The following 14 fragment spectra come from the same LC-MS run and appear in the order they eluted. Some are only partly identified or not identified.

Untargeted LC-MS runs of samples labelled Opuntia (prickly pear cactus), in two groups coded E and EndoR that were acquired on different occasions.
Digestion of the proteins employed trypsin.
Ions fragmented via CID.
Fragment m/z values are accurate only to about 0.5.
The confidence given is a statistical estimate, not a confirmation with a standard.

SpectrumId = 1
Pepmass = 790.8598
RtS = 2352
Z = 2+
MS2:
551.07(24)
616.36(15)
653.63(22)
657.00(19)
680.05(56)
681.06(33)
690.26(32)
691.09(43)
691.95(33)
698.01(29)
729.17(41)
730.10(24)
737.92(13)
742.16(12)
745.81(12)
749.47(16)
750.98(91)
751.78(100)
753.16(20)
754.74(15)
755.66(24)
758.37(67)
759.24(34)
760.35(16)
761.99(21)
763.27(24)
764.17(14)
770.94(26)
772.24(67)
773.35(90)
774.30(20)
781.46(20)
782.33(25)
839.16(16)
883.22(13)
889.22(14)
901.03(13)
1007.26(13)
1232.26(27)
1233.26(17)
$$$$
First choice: EEEADTLIEQM(+15.99)TR (good, 90%)
Error: +0.9 ppm; Order not fixed by the main ion series: E1-I8, Q10-R13
Fragment ions: 551.07 y4, 680.05 y5, 681.06 y5 13C

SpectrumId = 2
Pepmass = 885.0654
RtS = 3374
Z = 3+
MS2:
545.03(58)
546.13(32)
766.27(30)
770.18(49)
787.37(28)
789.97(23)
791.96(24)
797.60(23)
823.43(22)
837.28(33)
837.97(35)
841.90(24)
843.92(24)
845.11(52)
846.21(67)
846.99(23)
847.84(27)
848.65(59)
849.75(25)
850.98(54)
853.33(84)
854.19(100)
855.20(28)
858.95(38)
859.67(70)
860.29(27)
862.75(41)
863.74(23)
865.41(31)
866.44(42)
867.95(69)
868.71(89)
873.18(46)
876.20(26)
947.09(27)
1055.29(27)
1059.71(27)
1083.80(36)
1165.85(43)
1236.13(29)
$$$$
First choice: LPGYGM(+15.99)C(+57.02)TNIINGGLEC(+57.02)GGQGPDTR (good, 90%)
Error: +0.5 ppm; Order not fixed by the main ion series: L1-I10, I11-E16, G18-Q20, G21-R25
Fragment ions: 545.03 y5, 787.37 y8, 947.09 y9, 766.27 y15^2+, 854.19 b16^2+, 1055.29 b20^2+, 1083.80 y20^2+ or b21^2+

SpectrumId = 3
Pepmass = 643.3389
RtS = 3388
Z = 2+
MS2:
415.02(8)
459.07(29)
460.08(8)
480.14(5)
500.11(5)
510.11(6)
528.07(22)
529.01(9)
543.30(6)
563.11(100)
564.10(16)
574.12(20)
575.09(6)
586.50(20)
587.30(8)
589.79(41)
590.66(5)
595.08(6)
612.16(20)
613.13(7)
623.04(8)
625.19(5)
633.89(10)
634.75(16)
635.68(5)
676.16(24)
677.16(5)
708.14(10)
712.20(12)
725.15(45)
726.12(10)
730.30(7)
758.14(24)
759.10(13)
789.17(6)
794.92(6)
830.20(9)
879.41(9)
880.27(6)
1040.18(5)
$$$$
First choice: ALDDLIADNVAR (good, 90%)
Error: -3.2 ppm; Order not fixed by the main ion series: A1-D4, I6-A7, N9-R12
Fragment ions: 459.07 y4, 574.12 y5, 758.14 y7, 415.02 b4, 528.07 b5, 712.20 b7, 510.11 b5-18, 500.11 a5, 460.08 y4 13C, 529.01 b5 13C, 575.09 y5 13C, 759.10 y7 13C

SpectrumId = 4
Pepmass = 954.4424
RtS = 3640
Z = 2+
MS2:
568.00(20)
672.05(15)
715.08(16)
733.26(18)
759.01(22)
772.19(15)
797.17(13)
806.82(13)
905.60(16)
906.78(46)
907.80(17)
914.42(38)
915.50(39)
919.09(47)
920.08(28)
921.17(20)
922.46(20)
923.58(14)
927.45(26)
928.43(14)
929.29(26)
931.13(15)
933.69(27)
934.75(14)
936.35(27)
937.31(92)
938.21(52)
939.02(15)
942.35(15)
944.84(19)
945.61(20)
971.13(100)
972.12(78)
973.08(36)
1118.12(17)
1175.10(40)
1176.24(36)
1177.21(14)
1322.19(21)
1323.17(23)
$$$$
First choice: SIDAGAAFGFPDSPEEAAR (good, 90%)
Error: +0.3 ppm; Order not fixed by the main ion series: S1-A7, P11-D12, P14-R19
Fragment ions: 672.05 y6, 759.01 y7, 971.13 y9, 1118.12 y10, 1175.10 y11, 1322.19 y12, 733.26 b8, 937.31 b10, 568.00 b7-18, 715.08 b8-18, 772.19 b9-18, 919.09 b10-18, 920.08 b10-18 13C, 938.21 b10 13C, 972.12 y9 13C, 1176.24 y11 13C

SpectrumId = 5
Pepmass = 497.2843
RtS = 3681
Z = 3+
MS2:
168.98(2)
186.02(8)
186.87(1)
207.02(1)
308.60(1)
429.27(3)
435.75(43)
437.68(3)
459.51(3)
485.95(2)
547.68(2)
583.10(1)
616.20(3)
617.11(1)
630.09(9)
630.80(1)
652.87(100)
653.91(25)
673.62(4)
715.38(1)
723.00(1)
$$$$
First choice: ANPIDHLLLENLK (good, 90%)
Error: +0.7 ppm; Order not fixed by the main ion series: A1-N2, P3-I4, D5-L8, L9-K13
Fragment ions: 547.68 y9^2+, 652.87 y11^2+, 435.75 y11^3+, 186.02 b2, 437.68 b8^2+

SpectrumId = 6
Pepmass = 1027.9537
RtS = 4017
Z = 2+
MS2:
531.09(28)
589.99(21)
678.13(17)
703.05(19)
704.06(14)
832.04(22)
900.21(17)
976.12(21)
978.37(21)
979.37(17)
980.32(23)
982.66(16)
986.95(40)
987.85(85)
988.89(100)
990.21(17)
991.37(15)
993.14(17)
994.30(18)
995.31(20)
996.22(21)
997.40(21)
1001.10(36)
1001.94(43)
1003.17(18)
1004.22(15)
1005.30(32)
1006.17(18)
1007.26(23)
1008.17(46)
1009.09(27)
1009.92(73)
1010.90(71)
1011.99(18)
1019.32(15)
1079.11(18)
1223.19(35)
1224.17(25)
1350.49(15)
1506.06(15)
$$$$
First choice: (-17.03)-QYEGELEGSADNTFDLQR (good, 90%)
Error: +3.1 ppm; Order not fixed by the main ion series: Q1-E5, G8-S9, D11-T13, D15-R18
Fragment ions: 531.09 y4, 678.13 y5, 1008.17 y8, 1223.19 y11, 589.99 b5, 703.05 b6, 832.04 b7, 976.12 b9, 990.21 y8-18, 1009.09 y8 13C, 1224.17 y11 13C

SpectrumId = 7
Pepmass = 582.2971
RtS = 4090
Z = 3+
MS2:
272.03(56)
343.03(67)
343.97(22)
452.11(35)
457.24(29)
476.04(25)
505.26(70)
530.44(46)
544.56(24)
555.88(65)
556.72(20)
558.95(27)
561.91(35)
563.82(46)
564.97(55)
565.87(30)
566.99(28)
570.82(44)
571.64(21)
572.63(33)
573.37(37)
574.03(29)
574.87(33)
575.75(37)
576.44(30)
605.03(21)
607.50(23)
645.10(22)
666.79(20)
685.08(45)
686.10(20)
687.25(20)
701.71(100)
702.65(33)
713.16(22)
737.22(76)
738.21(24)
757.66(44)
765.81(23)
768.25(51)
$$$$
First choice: IEEALEFAQEELAPR (tentative, 45%) / LEEALEFAQEELAPR (tentative, 45%)
Leucine and isoleucine cannot be told apart here.
Fragment ions, taking the likeliest candidate: 272.03 y2, 343.03 y3, 457.24 y8^2+, 530.44 y9^2+, 687.25 y12^2+, 685.08 b6, 452.11 b8^2+, 645.10 b11^2+, 701.71 b12^2+, 737.22 b13^2+, 576.44 parent-18^3+, 686.10 b6 13C

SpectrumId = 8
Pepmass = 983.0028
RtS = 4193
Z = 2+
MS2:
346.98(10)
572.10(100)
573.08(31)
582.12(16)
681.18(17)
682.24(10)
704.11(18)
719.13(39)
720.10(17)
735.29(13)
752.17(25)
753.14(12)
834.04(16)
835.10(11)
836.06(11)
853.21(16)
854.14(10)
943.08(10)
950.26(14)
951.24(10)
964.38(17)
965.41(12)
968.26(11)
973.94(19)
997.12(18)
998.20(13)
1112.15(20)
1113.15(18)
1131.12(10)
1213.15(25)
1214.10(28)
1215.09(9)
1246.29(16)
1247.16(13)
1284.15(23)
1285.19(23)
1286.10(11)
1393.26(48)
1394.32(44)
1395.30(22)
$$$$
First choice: NVLAIAVATDYDFPQAEK (firm, 99%)
Error: +1.0 ppm; Order not fixed by the main ion series: N1-A6, P14-Q15, A16-K18
Fragment ions: 346.98 y3, 572.10 y5, 719.13 y6, 834.04 y7, 997.12 y8, 1112.15 y9, 1213.15 y10, 1284.15 y11, 582.12 b6, 681.18 b7, 752.17 b8, 853.21 b9, 968.26 b10, 1131.12 b11, 1246.29 b12, 1393.26 b13, 735.29 b8-17, 950.26 b10-18, 973.94 parent-18^2+, 573.08 y5 13C, 720.10 y6 13C, 753.14 b8 13C, 854.14 b9 13C, 998.20 y8 13C, 1247.16 b12 13C, 1285.19 y11 13C, 1394.32 b13 13C

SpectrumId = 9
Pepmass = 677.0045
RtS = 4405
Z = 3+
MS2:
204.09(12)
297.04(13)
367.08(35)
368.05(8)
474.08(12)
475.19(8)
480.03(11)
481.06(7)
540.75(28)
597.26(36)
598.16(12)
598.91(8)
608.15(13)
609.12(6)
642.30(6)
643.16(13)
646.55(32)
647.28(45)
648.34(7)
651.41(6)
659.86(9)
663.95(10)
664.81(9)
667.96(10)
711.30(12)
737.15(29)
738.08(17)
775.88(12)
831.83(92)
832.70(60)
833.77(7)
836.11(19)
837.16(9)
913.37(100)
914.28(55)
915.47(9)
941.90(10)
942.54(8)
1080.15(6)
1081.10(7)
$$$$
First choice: GPGTAM(+15.99)EYSVALVEQLYGK (good, 90%)
Error: +2.1 ppm; Order not fixed by the main ion series: G1-E7, Y8-A11
Fragment ions: 204.09 y2, 367.08 y3, 480.03 y4, 608.15 y5, 737.15 y6, 836.11 y7, 659.86 b7, 1080.15 b11, 540.75 b11^2+, 597.26 b12^2+, 647.28 b13^2+, 711.30 b14^2+, 831.83 b16^2+, 913.37 b17^2+, 941.90 b18^2+, 368.05 y3 13C, 609.12 y5 13C, 738.08 y6 13C, 837.16 y7 13C

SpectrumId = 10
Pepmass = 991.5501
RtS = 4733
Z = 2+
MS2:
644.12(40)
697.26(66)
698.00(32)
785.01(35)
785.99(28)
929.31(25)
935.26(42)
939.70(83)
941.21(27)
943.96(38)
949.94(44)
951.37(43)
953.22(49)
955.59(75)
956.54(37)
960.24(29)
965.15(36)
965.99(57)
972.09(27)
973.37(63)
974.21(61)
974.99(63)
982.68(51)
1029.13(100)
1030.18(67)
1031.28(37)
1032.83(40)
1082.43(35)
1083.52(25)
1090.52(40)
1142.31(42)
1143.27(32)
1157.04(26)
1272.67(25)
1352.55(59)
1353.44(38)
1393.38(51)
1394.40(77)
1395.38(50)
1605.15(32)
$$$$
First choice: VIGDTSGPILGTNLGALLDR (good, 90%)
Error: +0.6 ppm; Order not fixed by the main ion series: V1-G7, P8-I9, T12-L14, G15-R20
Fragment ions: 644.12 y6, 972.09 y9, 1029.13 y10, 1142.31 y11, 1352.55 y13, 953.22 b10, 935.26 b10-18, 982.68 parent-18^2+, 1030.18 y10 13C, 1143.27 y11 13C, 1353.44 y13 13C

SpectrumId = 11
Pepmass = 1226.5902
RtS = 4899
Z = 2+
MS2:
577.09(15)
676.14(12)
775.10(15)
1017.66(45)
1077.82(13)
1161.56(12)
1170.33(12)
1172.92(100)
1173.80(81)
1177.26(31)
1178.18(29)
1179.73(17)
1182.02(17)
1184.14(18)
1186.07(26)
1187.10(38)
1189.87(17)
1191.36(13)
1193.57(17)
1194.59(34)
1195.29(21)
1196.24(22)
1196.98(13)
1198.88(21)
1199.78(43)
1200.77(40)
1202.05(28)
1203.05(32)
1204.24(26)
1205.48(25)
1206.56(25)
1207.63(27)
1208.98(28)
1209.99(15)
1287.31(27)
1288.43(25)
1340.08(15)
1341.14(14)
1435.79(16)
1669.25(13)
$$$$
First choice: GILEELEGDGVDTSYVVVSEEGR (tentative, 60%) / anything else (tentative, 40%)
Fragment ions: 577.09 y5, 676.14 y6, 1207.63 y11-18

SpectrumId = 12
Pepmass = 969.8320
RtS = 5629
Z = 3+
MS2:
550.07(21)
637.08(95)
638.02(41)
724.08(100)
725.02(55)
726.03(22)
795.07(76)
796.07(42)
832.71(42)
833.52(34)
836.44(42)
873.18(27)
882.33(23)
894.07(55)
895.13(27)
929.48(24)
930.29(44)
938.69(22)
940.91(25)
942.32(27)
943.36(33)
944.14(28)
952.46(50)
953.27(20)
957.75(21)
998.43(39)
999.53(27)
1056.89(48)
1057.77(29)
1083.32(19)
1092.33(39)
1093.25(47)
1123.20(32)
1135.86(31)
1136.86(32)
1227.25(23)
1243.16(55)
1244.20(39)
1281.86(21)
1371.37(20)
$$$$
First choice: SAGITSDVAASALVGASNVLGTAVASSLM(+15.99)DR (good, 90%)
Error: +3.0 ppm; Order not fixed by the main ion series: S1-A10, S11-A12, G15-A16, S17-V19, G21-A23, L28-R31
Fragment ions: 550.07 y4, 637.08 y5, 724.08 y6, 795.07 y7, 894.07 y8, 1123.20 y11, 832.71 y17^2+, 882.33 y18^2+, 938.69 y19^2+, 873.18 b10, 1371.37 b16, 836.44 b19^2+, 1056.89 b24^2+, 1092.33 b25^2+, 1135.86 b26^2+, 998.43 b23-18^2+, 1083.32 b25-18^2+, 638.02 y5 13C, 725.02 y6 13C, 796.07 y7 13C, 895.13 y8 13C

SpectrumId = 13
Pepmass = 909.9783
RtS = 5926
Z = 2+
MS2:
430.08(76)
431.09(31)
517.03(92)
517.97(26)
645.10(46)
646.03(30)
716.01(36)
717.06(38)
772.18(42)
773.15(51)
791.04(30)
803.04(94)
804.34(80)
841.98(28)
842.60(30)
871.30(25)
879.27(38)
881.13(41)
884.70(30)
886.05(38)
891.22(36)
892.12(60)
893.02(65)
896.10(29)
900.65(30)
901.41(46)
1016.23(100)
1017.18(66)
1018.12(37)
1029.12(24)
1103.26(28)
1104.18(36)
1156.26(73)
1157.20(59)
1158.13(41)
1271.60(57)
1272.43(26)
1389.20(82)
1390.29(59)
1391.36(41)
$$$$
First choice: (+42.01)-ALDITSFLLSAQSPDAK (good, 90%)
Error: +0.5 ppm; Order not fixed by the main ion series: A1-L9, P14-K17
Fragment ions: 430.08 y4, 517.03 y5, 645.10 y6, 803.04 y8, 1016.23 b9, 1103.26 b10, 772.18 b7-18, 900.65 parent-18^2+, 431.09 y4 13C, 517.97 y5 13C, 1017.18 b9 13C

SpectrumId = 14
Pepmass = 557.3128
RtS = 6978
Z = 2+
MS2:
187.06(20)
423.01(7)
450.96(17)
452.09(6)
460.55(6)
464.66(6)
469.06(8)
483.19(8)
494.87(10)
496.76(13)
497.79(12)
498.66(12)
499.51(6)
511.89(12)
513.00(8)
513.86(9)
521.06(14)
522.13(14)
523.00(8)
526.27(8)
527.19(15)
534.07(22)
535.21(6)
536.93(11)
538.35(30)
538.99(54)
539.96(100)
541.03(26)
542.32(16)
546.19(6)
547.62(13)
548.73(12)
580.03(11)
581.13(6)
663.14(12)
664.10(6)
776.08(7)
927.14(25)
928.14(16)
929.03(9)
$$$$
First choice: (-17.03)-QLILESFLPA (good, 90%)
Error: -0.6 ppm; Order not fixed by the main ion series: Q1-I3, S6-L8, P9-A10
Fragment ions: 187.06 y2, 534.07 y5, 663.14 y6, 776.08 y7, 450.96 b4, 580.03 b5, 927.14 b8, 423.01 a4, 452.09 b4 13C, 535.21 y5 13C, 664.10 y6 13C, 928.14 b8 13C